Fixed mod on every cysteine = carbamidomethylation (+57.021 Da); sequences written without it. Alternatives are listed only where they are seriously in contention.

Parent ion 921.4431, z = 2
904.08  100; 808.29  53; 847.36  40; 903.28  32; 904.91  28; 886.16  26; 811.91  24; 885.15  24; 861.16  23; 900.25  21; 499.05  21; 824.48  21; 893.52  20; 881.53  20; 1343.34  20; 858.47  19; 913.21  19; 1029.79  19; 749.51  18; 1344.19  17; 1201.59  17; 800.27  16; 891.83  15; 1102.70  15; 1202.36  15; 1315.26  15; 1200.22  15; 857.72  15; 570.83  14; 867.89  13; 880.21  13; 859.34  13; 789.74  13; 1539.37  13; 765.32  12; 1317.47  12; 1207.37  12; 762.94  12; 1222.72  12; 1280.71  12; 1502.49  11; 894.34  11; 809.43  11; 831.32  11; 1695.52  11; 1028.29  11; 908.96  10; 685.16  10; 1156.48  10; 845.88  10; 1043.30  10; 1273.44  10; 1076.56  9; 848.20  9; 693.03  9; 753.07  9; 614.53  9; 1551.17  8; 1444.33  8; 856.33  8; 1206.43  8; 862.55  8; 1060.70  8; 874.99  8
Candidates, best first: {"AGVLGEDGDDLDDAPVGVK": "very strong"}
Elemental formula: C77H124N20O32
Mass error: +1.4 ppm
Share of listed intensity explained: 21%
Protein match: DUF3598 domain-containing protein (KP509_03G040100, A0A8T2UZ78)
Protein positions: 166-184
Protein's organism: Ceratopteris richardii
Precursor neutral mass: 1840.872 Da
Order not fixed by the main ion series: A1-V3, L4-G5, G8-D9, D13-A14, P15-V16, G17-V18
Annotated peaks: 499.05 (y5+ or a6+); 685.16 (y7+); 800.27 (y8+); 808.29 (y16++); 913.21 (y9+); 1028.29 (y10+); 1200.22 (y12+); 1315.26 (y13+); 1343.34 (b14+); 1344.19 (b14+ M+1); 1444.33 (y14+); 1539.37 (b16+); 1695.52 (b18+)

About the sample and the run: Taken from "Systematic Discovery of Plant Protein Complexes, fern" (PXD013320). Sample organism: Ceratopteris richardii. The proteins had been digested by trypsin. For these measurements the instrument was Orbitrap Fusion. Fragment masses are of low resolution, good to about 0.5 m/z.